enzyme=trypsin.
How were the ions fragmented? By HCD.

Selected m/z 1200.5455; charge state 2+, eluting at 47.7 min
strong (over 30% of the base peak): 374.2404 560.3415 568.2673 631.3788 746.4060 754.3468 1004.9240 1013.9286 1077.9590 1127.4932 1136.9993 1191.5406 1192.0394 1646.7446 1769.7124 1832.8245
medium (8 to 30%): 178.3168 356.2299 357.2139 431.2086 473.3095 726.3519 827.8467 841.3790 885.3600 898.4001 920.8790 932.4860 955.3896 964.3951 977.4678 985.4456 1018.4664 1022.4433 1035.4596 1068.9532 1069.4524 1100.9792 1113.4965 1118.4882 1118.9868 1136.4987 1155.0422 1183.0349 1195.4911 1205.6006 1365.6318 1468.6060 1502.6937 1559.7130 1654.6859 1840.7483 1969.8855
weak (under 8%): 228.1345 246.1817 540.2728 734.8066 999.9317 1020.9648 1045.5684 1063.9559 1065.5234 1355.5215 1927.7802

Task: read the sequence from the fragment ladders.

Given a precursor m/z of 1200.5455 and a charge of 2+, the neutral mass equals 2399.076 Da.

The y series is read from the C-terminus and starts from water plus a proton (19.018):
y2 246.1817: +227.1639 = a mass that would fit K + V
y3 374.2404: +128.0587 = Q
y4 473.3095: +99.0691 = V
y5 560.3415: +87.0320 = S
y6 631.3788: +71.0373 = A
y7 746.4060: +115.0272 = D
y8 932.4860: +186.0800 = W
y9 1045.5684: +113.0824 = L/I
y10 1205.6006: +160.0322 = C(+57.02)
y11 1365.6318: +160.0312 = C(+57.02)
y12 1502.6937: +137.0619 = H
y13 1559.7130: +57.0193 = G
y14 1646.7446: +87.0316 = S
y15 1832.8245: +186.0799 = W
y16 1969.8855: +137.0610 = H
Gap from the last y ion to MH+: 430.20 = a stretch that the mass alone does not identify

b ions read from the N-terminal end; the starting point is a proton (1.007):
b 431.2086: +430.2013 = a stretch that the mass alone does not identify
b 568.2673: +137.0587 = H
b 754.3468: +186.0795 = W
b 841.3790: +87.0322 = S
b 898.4001: +57.0211 = G
b 1035.4596: +137.0595 = H
b 1195.4911: +160.0315 = C(+57.02)
b 1355.5215: +160.0304 = C(+57.02)
b 1468.6060: +113.0845 = L/I
b 1654.6859: +186.0799 = W
b 1769.7124: +115.0265 = D
b 1840.7483: +71.0359 = A
b 1927.7802: +87.0319 = S

The steps fix [430.2013 Da]HWSGHC(+57.02)C(+57.02)LWDASVQ[227.1639 Da], where a mass stands for residues that they leave open. I and L are not distinguished.

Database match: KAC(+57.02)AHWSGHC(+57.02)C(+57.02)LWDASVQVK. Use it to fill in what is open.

Gap 430.2013 -> KAC(+57.02)A (430.200)
Gap 227.1639 -> VK (227.163)
Peptide mass: 2399.072 Da (calculated).

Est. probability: 0.99
Fragment matches: internal VQ 228.1345; y2 246.1817; y3-H2O 356.2299; y3-NH3 357.2139; y3 374.2404; b4 431.2086; y4 473.3095; a5 540.2728; y5 560.3415; b5 568.2673; y6 631.3788; a6 726.3519; b12++ 734.8066; y7 746.4060; b6 754.3468; b13++ 827.8467; b7 841.3790; b14++ 885.3600; b8 898.4001; b15++ 920.8790; y8 932.4860; b16-H2O++ 955.3896; b16++ 964.3951; y16++ 985.4456; b17-H2O++ 1004.9240; b17++ 1013.9286; y17++ 1020.9648; b9 1035.4596; y9 1045.5684; b18-H2O++ 1068.9532; b18-NH3++ 1069.4524; b18++ 1077.9590; y18++ 1100.9792; b19-H2O++ 1118.4882; b19-NH3++ 1118.9868; b19++ 1127.4932; y19++ 1136.4987; y19++ iso1 1136.9993; parent-H2O++ 1191.5406; parent-NH3++ 1192.0394; b10 1195.4911; y10 1205.6006; b11 1355.5215; y11 1365.6318; b12 1468.6060; y12 1502.6937; y13 1559.7130; y14 1646.7446; b13 1654.6859; b14 1769.7124; y15 1832.8245; b15 1840.7483; b16 1927.7802; y16 1969.8855